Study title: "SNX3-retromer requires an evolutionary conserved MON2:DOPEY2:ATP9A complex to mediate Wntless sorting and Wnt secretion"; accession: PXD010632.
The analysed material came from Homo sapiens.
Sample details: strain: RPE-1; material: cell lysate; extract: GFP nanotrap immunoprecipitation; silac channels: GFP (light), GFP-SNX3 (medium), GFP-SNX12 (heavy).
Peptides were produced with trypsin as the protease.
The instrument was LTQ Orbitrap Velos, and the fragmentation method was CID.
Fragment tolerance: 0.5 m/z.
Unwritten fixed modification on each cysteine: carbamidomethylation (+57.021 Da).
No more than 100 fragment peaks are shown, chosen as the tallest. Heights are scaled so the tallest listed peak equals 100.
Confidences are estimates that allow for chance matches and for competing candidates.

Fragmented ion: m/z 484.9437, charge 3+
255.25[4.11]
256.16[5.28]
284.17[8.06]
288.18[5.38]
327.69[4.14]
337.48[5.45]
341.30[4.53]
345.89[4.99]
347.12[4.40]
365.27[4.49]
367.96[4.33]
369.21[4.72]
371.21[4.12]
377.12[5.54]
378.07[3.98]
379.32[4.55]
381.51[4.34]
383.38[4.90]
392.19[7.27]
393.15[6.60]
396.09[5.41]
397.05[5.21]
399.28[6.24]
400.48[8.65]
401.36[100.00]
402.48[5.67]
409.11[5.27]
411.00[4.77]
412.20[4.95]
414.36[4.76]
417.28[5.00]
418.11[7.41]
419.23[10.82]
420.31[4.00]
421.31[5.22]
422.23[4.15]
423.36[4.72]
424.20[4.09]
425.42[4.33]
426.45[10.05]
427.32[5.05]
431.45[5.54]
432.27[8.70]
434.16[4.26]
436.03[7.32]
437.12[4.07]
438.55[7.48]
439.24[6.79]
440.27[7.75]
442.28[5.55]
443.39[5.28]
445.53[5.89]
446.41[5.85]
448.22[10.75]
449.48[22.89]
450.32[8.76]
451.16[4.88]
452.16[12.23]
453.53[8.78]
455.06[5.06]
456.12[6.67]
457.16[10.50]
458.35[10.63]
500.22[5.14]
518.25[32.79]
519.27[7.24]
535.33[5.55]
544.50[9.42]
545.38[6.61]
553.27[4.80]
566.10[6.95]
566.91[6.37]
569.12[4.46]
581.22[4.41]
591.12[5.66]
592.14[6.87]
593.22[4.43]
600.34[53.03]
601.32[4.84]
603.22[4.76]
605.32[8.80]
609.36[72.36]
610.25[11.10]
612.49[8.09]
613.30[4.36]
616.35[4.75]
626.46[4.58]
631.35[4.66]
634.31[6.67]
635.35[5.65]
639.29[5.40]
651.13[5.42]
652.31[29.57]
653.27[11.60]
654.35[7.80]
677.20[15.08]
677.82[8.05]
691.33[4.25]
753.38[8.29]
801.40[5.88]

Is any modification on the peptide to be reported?
Reportable modification: yes; a heavy SILAC label on K2, a heavy SILAC label on K8 and a heavy SILAC label on K12.

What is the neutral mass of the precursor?
The value is 1451.809 Da, the product of (m/z − 1.00728) and 3.

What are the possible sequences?
VK[Label:13C(6)15N(2)]ETADFK[Label:13C(6)15N(2)]VYTK[Label:13C(6)15N(2)]
Confidence: 99%

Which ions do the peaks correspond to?
401.36 → y(6) 2+
609.36 → y(10) 2+
600.34 → y(10)-H2O 2+
518.25 → y(4)
652.31 → b(6)
677.20 → y(11) 2+
452.16 → y(11) 3+
653.27 → b(6) isotope
419.23 → y(3)
448.22 → b(4)-H2O
256.16 → y(2)
365.27 → b(3)
420.31 → y(3) isotope

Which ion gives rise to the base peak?
What appears at m/z 401.36 is y(6) 2+, namely the last 6 residues (FKVYTK), charge 2+.

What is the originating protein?
Filamin-A (FLNA, P21333), residues 497 to 508.

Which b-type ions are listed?
b3 and b6.

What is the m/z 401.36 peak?
That peak, m/z 401.36, is y(6) 2+: the last 6 residues (FKVYTK), charge 2+.